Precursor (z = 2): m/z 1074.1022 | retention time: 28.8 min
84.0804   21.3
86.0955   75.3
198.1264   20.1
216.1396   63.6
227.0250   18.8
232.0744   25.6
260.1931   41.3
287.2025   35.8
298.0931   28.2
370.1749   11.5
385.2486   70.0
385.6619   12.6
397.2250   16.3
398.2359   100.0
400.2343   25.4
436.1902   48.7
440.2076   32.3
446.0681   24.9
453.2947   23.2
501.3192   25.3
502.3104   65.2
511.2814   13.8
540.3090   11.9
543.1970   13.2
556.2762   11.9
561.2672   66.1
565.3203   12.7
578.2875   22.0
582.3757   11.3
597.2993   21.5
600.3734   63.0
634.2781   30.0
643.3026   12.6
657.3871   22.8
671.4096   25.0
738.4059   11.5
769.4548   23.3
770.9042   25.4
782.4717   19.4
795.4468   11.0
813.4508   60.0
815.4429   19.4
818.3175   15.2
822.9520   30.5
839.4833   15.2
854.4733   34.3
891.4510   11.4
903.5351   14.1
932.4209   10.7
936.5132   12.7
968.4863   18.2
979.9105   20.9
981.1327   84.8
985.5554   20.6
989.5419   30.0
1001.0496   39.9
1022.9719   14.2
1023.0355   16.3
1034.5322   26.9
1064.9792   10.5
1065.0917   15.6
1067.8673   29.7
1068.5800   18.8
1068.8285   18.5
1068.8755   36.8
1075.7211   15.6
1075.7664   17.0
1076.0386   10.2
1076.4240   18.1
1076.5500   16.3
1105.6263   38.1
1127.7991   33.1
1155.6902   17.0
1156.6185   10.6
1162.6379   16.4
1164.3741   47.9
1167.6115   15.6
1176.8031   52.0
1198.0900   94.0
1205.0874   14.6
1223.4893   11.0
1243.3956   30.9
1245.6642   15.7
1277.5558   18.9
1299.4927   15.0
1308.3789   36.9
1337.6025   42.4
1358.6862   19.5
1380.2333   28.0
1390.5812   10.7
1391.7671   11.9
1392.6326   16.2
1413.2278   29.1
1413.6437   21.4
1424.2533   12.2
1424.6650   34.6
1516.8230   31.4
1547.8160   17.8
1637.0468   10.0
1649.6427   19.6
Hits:
1) SKVSVVGTGAVGMAC[+57.0215]AVSILLK (0.90)
PTMs: carbamidomethylation on C15 | Monoisotopic mass: 2146.1854 Da | Share of listed intensity explained: 18% | Bonds covered: 7 of 21 | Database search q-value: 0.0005 | Order not fixed by the main ion series: S1-V6, T8-V11, M13-A14, C15-L20
Labelled peaks:
260.1931	y2
903.5351	y8
1105.6263	y10
1162.6379	y11
1547.8160	y16
600.3734	b6
657.3871	b7
985.5554	b11
1001.0496	b21++
815.4429	y17-NH3++
198.1264	b2-H2O
1156.6185	b13-NH3
287.2025	a3
1065.0917	parent-H2O++
84.0804	imm. K-NH3
86.0955	imm. L/I

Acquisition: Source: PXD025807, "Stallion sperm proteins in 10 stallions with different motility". Species of origin: Equus caballus. The sample: material: spermatozoa; method: reversed-phase UHPLC, positive ESI, Q-TOF, auto MS/MS, label-free. Digestion enzyme: trypsin. Fragmentation | CID.